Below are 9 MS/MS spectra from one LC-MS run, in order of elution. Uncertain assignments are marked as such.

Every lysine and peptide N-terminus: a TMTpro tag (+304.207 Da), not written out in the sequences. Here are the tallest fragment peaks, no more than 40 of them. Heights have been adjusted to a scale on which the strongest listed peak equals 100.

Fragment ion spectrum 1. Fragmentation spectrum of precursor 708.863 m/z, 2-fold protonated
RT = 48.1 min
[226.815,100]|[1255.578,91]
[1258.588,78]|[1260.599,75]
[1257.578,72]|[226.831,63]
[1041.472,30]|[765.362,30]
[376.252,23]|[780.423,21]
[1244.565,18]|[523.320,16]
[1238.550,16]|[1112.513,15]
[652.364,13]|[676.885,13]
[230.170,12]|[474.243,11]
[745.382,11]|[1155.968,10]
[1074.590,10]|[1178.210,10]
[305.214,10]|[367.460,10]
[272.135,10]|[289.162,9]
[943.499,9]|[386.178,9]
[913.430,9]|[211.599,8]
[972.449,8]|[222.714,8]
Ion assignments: 289.162 (y2); 474.243 (y4); 765.362 (y6); 1041.472 (y8); 376.252 (b1); 523.320 (b2); 652.364 (b3); 780.423 (b4); 272.135 (y2-NH3); 386.178 (y3-NH3); 305.214 (whole tag)
First choice: AFEQYANNR
Match probability: 0.99
Alternative assignments: none found
Order not fixed by the main ion series: A6-N7, N8-R9

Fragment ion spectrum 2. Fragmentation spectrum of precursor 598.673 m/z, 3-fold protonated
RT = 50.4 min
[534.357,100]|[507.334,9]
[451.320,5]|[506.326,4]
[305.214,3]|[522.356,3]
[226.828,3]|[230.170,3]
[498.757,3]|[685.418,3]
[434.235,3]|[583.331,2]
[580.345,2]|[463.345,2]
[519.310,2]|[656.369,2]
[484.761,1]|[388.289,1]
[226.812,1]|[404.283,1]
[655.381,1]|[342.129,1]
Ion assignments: 451.320 (y1); 522.356 (y2); 685.418 (y3); 404.283 (b1); 519.310 (b2); 656.369 (b3); 434.235 (b5²⁺); 498.757 (b6²⁺); 305.214 (whole tag)
First choice: VN[+0.9840]HPNELYAK
Match probability: 0.90
Alternative assignments: none found
Order not fixed by the main ion series: P4-N5

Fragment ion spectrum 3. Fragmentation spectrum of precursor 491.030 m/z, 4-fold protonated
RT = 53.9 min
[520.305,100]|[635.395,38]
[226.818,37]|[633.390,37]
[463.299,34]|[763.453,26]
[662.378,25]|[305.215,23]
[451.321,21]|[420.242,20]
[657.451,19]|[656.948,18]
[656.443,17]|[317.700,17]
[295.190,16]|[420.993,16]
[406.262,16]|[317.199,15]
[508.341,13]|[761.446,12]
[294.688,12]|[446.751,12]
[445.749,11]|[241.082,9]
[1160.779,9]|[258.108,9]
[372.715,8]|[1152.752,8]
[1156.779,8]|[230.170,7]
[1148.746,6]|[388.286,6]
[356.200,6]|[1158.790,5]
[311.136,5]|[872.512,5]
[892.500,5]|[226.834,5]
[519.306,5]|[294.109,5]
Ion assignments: 451.321 (y1); 508.341 (y2); 662.378 (y4); 872.512 (y6); 406.262 (b1); 520.305 (b2); 633.390 (b3); 761.446 (b4); 305.215 (whole tag)
First choice: TNLQEAQPLGN[-17.0265]GK
Match probability: 0.70
Alternative assignments: none found

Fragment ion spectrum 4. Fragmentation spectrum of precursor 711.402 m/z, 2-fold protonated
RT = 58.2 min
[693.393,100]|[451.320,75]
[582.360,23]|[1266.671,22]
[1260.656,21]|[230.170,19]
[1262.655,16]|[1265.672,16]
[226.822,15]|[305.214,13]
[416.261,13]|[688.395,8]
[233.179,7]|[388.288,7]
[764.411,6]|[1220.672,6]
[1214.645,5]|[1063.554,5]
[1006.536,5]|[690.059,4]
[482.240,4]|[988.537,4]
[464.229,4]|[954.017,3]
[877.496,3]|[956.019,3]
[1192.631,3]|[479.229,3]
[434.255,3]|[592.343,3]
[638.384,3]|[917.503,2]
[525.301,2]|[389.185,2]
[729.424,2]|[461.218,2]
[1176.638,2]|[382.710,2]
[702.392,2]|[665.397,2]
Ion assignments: 416.261 (y4); 729.424 (y7); 917.503 (y9); 988.537 (y10); 434.255 (b1); 764.411 (b5); 877.496 (b6); 1006.536 (b7); 1063.554 (b8); 1176.638 (b9); 702.392 (p-H2O²⁺); 305.214 (whole tag)
First choice: T[+27.9949]ASTALEGIAR
Match probability: 0.40
Alternative assignments: none found

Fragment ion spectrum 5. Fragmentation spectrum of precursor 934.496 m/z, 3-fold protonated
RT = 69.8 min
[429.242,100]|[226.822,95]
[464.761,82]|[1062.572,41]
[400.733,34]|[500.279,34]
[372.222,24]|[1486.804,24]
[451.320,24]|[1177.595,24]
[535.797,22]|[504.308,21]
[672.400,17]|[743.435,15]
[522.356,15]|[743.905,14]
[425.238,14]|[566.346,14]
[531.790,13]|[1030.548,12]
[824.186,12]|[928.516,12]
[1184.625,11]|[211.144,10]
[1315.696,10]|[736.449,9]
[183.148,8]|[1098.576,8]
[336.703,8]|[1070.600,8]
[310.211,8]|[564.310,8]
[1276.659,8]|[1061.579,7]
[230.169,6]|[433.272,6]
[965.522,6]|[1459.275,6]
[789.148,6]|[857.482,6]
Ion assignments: 451.320 (y1); 522.356 (y2); 736.449 (y4); 965.522 (y6); 1062.572 (y7); 531.790 (y7²⁺); 1177.595 (y8); 1276.659 (y9); 1486.804 (y11); 743.905 (y11²⁺); 433.272 (b2); 504.308 (b3); 672.400 (b5); 743.435 (b6); 857.482 (b8); 928.516 (b9); 1070.600 (b11); 1184.625 (b13); 310.211 (int(PLV)); 425.238 (int(PLVD))
First choice: GAAPAAGGAAAGGMPLVDPNDS[+27.9949]VAK
Match probability: 0.90
Alternative assignments: none found
Order not fixed by the main ion series: G1-A2, P4-A5, P15-L16, N20-D21, S22-V23

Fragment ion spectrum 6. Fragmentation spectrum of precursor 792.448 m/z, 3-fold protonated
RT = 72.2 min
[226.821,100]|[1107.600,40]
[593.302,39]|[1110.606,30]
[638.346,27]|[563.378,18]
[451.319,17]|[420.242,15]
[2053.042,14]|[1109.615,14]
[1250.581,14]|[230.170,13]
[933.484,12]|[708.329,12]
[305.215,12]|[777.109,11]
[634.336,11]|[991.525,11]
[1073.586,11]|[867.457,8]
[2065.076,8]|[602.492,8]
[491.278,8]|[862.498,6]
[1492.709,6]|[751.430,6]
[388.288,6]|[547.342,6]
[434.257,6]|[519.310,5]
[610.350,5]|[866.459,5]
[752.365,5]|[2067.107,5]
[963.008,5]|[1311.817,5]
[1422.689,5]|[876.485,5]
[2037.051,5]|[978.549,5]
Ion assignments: 451.319 (y1); 563.378 (y4²⁺); 1311.817 (y6); 978.549 (y12²⁺); 420.242 (b1); 519.310 (b2); 634.336 (b3); 933.484 (b6); 1250.581 (b9); 1492.709 (b11); 963.008 (b12²⁺); 862.498 (y10-H2O²⁺); 305.215 (whole tag)
First choice: DVDT[+27.9949]LGMADIEKK
Match probability: 0.85
Alternative assignments: none found
Order not fixed by the main ion series: T4-G6, A8-D9, I10-E11

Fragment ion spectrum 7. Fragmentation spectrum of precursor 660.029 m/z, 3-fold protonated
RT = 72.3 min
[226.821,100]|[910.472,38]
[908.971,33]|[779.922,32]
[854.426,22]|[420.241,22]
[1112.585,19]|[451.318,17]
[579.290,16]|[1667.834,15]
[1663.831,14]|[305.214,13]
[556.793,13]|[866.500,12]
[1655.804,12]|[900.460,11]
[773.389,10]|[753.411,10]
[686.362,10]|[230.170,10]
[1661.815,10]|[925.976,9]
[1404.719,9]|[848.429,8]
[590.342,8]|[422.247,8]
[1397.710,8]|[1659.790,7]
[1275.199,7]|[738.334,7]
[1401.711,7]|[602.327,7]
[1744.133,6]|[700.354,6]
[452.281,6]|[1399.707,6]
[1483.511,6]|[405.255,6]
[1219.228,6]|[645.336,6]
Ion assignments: 451.318 (y1); 1112.585 (y7); 556.793 (y7²⁺); 779.922 (y11²⁺); 420.241 (b1); 590.342 (b3); 753.411 (b4); 866.500 (b5); 1399.707 (b10); 686.362 (y9-NH3²⁺); 305.214 (whole tag)
First choice: DIGYLPGDIEQK with a sodium ion in place of a proton (+21.982 Da) (unlocalised)
Match probability: 0.90
Alternative assignments: none found

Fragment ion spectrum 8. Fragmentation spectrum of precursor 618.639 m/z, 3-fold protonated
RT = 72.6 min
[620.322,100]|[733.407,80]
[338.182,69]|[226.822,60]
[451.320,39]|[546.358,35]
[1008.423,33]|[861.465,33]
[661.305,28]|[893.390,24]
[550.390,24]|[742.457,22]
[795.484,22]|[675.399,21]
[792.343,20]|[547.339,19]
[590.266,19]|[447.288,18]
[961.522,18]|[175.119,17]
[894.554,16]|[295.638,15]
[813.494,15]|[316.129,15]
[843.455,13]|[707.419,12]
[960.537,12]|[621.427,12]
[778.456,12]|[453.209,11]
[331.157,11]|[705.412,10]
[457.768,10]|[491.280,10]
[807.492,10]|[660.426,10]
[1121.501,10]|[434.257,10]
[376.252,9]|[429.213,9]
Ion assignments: 175.119 (y1); 338.182 (y2); 453.209 (y3); 590.266 (y4); 295.638 (y4²⁺); 661.305 (y5); 331.157 (y5²⁺); 792.343 (y6); 893.390 (y7); 1008.423 (y8); 1121.501 (y9); 491.280 (b2); 620.322 (b3); 733.407 (b4); 961.522 (b6); 705.412 (a4)
First choice: S[+27.9949]AELLDTMAHDYR
Match probability: 0.85
Alternative assignments: none found
Order not fixed by the main ion series: S1-A2

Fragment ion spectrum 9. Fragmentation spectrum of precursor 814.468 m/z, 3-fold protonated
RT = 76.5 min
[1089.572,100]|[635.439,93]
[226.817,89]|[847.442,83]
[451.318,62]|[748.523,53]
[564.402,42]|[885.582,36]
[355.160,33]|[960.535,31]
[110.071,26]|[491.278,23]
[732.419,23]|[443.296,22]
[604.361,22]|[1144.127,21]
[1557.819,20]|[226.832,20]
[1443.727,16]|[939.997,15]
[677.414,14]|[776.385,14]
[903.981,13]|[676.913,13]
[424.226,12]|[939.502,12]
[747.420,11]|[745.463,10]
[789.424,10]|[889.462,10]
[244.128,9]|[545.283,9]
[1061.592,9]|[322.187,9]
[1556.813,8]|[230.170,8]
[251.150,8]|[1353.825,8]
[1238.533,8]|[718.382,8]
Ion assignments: 451.318 (y1); 564.402 (y2); 635.439 (y3); 748.523 (y4); 885.582 (y5); 443.296 (y5²⁺); 676.913 (y9²⁺); 491.278 (b2); 604.361 (b3); 732.419 (b4); 847.442 (b5); 960.535 (b6); 1089.572 (b7); 1443.727 (b10); 1556.813 (b11); 903.981 (b13²⁺); 939.502 (b14²⁺); 251.150 (int(IH)); 322.187 (int(HLA)); 355.160 (int(PEQ)); 718.382 (int(PEQIHL)); 110.071 (Imm-H); 677.414 (y9²⁺+i); 939.997 (b14²⁺+i)
First choice: GQ[+0.9840]IQDIEPEQIHLAIK
Match probability: 0.98
Alternative assignments: none found
Order not fixed by the main ion series: G1-Q2, P8-Q10

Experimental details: Proteins were proteolysed with trypsin. The data come from Orbitrap Fusion Lumos.